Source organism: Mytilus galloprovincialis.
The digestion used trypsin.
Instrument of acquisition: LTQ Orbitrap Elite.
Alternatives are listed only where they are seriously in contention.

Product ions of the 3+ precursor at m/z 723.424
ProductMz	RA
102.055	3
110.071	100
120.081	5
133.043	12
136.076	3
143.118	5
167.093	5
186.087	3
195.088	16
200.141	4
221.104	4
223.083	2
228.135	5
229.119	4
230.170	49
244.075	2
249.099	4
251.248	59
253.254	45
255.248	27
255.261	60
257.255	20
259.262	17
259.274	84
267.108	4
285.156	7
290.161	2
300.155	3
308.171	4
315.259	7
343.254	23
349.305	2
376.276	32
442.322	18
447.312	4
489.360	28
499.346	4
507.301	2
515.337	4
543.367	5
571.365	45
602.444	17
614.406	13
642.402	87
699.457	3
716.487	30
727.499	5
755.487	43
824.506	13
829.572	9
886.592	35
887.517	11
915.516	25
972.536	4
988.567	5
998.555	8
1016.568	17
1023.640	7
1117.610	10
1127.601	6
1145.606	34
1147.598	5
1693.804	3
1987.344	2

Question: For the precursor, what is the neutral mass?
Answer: It is 2167.250 Da, since (m/z − 1.00728) × 3 gives that value.

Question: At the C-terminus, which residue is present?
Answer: K, lysine.

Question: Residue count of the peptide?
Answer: Residues: 15.

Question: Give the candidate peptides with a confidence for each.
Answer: (tmt)-LVEALC(cam)TEHGINLLK(tmt) - 0.99

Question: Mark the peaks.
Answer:
  102.055 immonium E
  110.071 immonium H
  133.043 immonium C(cam)
  167.093 HG-CO internal
  195.088 HG internal
  200.141 IN-CO internal
  228.135 IN internal
  229.119 VE internal
  230.170 tag ion
  249.099 EH-H2O internal
  267.108 EH internal
  285.156 GIN internal
  300.155 VEA internal
  308.171 HGI internal
  315.259 a1
  343.254 b1
  376.276 y1
  442.322 b2
  489.360 y2
  543.367 a3
  571.365 b3
  602.444 y3
  614.406 a4
  642.402 b4
  699.457 y4-NH3
  716.487 y4
  755.487 b5
  829.572 y5
  886.592 y6
  887.517 a6
  915.516 b6
  988.567 a7
  998.555 b7-H2O
  1016.568 b7
  1117.610 a8
  1127.601 b8-H2O
  1145.606 b8

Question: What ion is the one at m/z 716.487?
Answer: m/z: 716.487 | Ion: y4 | Description: the last 4 residues (NLLK), charge 1+

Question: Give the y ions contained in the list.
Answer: y1, y2, y3, y4, y5 and y6.

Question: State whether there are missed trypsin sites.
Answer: No, none.